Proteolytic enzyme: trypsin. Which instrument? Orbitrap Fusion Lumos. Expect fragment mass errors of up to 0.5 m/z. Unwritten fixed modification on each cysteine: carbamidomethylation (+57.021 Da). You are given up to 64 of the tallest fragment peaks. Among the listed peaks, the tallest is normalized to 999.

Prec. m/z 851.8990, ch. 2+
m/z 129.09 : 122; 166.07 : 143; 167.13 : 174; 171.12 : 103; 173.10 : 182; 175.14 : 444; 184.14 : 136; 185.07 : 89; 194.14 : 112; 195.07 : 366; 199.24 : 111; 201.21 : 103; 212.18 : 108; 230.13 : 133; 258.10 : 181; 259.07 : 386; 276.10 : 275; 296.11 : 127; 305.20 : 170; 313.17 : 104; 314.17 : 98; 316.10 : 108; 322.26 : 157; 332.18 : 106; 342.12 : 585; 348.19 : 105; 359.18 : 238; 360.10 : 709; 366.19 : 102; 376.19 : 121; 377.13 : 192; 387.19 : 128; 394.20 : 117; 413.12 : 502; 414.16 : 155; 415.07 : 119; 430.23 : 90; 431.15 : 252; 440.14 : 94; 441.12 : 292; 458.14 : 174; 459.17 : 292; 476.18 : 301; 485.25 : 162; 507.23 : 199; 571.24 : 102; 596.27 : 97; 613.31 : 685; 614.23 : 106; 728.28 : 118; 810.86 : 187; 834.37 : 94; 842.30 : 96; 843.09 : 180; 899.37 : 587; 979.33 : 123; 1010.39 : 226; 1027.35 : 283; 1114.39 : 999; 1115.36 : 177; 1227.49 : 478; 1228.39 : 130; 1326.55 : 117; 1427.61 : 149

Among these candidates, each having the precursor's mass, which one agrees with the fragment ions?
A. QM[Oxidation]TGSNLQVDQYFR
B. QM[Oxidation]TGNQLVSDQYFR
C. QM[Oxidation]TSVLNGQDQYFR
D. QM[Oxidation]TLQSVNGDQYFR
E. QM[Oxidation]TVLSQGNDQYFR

Choice E, QM[Oxidation]TVLSQGNDQYFR. Number of matched b and y ions: 9 for A, 11 for B, 11 for C, 10 for D and 15 for E.

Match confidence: 99%
Peak labels: 175.14 [y1] | 258.10 [b2-H2O] | 259.07 [b2-NH3] | 276.10 [b2] | 305.20 [y2-NH3] | 322.26 [y2] | 359.18 [b3-H2O] | 360.10 [b3-NH3] | 377.13 [b3] | 458.14 [b4-H2O] | 459.17 [b4-NH3] | 476.18 [b4] | 485.25 [y3] | 571.24 [b5-H2O] | 596.27 [y4-NH3] | 613.31 [y4] | 614.23 [y4 13C] | 728.28 [y5] | 842.30 [y6] | 843.09 [parent-H2O^2+] | 899.37 [y7] | 1010.39 [y8-NH3] | 1027.35 [y8] | 1114.39 [y9] | 1115.36 [y9 13C] | 1227.49 [y10] | 1228.39 [y10 13C] | 1326.55 [y11] | 1427.61 [y12]